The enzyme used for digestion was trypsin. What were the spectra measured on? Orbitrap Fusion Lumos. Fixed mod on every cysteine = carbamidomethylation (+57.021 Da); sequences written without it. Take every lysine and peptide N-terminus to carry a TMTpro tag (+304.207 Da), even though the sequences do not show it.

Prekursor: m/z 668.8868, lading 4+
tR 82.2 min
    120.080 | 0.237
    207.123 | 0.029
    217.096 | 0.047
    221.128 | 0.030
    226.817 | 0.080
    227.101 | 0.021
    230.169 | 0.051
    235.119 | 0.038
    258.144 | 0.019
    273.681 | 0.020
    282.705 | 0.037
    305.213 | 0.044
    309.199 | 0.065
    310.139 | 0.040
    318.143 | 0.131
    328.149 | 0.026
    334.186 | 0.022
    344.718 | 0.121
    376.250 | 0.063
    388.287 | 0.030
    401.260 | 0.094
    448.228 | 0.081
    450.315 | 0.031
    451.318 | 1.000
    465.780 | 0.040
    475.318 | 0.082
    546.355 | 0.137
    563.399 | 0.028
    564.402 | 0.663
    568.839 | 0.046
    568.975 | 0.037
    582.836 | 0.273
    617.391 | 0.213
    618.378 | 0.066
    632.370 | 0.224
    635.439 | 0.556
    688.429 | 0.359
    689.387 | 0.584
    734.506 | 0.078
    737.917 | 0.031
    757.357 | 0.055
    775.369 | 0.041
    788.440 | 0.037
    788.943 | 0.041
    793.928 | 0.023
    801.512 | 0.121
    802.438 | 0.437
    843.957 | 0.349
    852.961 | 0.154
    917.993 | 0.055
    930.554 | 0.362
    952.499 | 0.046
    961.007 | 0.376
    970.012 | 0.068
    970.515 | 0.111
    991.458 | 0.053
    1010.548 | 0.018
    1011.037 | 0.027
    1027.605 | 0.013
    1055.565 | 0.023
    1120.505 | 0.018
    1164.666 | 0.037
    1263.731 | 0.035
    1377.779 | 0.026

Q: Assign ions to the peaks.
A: y1 +K 451.32; y2 +L 564.40; y2^2 282.71; y3 +A 635.44; y4 +V 734.51; b1 +A 376.25; b2 +V 475.32; b3 +A 546.36; b4 +A 617.39; b5 +A 688.43; b6 +I 801.51; b7 +E 930.55; b8 +P 1027.61; b9 +H 1164.67; b9^2 582.84; b10 +V 1263.73; b10^2 632.37; b11 +N 1377.78; b11^2 689.39; b12^2 +P 737.92; b13^2 +E 802.44; b14^2 +T 852.96; b16^2 +FS 970.01; b13-17^2 793.93; b14-18^2 843.96; b16-18^2 961.01; b17-18^2 1010.55; b17-17^2 1011.04; int PH-28 207.12; int EP 227.10; int PH 235.12; int SVA 258.14; int PET-18 310.14; int PET 328.15; int PHV 334.19; int PHVN 448.23; immonium F 120.08; intact tag 305.21; b16^2 isotope 970.52

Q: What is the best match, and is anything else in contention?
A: AVAAAIEPHVNPETFSVALK (prob. 0.99)

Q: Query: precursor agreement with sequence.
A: We calculate m/z 668.8871, so the error is -0.5 ppm.